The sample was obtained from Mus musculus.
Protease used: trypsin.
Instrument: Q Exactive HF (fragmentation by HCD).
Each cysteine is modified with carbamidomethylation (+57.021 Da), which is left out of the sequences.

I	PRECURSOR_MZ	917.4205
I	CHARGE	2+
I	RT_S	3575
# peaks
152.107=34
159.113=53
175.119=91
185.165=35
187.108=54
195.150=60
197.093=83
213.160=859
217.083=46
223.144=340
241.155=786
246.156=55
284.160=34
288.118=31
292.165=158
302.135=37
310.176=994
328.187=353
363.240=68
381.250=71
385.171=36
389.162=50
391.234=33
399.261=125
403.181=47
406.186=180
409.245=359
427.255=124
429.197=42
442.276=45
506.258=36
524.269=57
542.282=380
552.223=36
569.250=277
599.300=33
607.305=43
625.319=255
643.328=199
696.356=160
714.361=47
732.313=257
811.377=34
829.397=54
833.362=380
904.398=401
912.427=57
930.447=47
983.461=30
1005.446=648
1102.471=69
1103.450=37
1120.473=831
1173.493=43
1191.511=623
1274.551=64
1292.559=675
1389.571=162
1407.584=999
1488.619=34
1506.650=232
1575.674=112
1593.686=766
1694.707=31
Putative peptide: (+26.02)-ITSVDTADTATYYCAR
Assignment confidence: probable, 85%
Alternative assignments: none in contention
Precursor mass error: +0.7 ppm | Explained intensity: 93% | From protein: Immunoglobulin heavy variable V8-12 (Ighv8-12, A0A0G2JDE1) | Position in protein: 103-118 | Protein's organism: Mus musculus | Measured neutral mass: 1832.826 Da | Stretches of unproven order: I1-T2
Matched peaks: 159.113 internal SV-28 | 175.119 y1 | 187.108 internal SV | 213.160 a2 | 217.083 internal DT | 223.144 b2-18 | 241.155 b2 | 246.156 y2 | 288.118 internal DTA | 302.135 internal SVD | 310.176 b3-18 | 328.187 b3 | 389.162 y3-17 | 399.261 a4 | 403.181 internal TSVD | 406.186 y3 | 409.245 b4-18 | 427.255 b4 | 524.269 b5-18 | 542.282 b5 | 552.223 y4-17 | 569.250 y4 | 625.319 b6-18 | 643.328 b6 | 696.356 b7-18 | 714.361 b7 | 732.313 y5 | 811.377 b8-18 | 829.397 b8 | 833.362 y6 | 904.398 y7 | 912.427 b9-18 | 930.447 b9 | 983.461 b10-18 | 1005.446 y8 | 1102.471 y9-18 | 1103.450 y9-17 | 1120.473 y9 | 1173.493 y10-18 | 1191.511 y10 | 1274.551 y11-18 | 1292.559 y11 | 1389.571 y12-18 | 1407.584 y12 | 1506.650 y13 | 1575.674 y14-18 | 1593.686 y14